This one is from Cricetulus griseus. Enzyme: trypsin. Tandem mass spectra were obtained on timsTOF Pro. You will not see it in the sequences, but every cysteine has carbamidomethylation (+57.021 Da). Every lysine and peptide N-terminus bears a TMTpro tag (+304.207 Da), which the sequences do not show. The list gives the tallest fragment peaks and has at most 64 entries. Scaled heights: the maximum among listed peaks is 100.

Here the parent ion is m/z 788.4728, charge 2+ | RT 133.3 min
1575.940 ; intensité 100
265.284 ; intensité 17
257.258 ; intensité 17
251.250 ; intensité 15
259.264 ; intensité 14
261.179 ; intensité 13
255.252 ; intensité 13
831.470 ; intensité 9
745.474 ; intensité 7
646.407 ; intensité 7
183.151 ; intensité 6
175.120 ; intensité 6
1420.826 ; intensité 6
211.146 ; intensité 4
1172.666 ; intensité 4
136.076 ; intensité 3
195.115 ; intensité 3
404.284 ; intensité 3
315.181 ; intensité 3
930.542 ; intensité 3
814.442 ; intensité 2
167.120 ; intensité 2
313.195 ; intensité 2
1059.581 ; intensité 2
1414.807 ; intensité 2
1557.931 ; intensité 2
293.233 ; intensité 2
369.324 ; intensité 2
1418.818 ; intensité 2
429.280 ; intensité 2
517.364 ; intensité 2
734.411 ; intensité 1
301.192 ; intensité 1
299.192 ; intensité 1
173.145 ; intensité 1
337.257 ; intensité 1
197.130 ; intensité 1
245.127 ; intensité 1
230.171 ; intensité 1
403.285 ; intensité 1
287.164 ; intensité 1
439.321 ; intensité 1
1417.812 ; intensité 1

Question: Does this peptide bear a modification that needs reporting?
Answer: None.

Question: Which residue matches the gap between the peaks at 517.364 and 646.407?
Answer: The gap amounts to 129.043; the matching residue is glutamate (E) at residue mass 129.043.

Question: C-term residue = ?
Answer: Residue: arginine (R).

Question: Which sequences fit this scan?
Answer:
* VLEVPPIVYSR | very high

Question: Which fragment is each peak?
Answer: {"136.076": "immonium Y", "175.120": "y1", "245.127": "y2-NH3", "404.284": "b1", "517.364": "b2", "646.407": "b3", "734.411": "y6", "745.474": "b4", "814.442": "y7-NH3", "831.470": "y7", "930.542": "y8", "1059.581": "y9", "1172.666": "y10", "1575.940": "prec"}

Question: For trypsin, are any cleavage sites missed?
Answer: None were missed.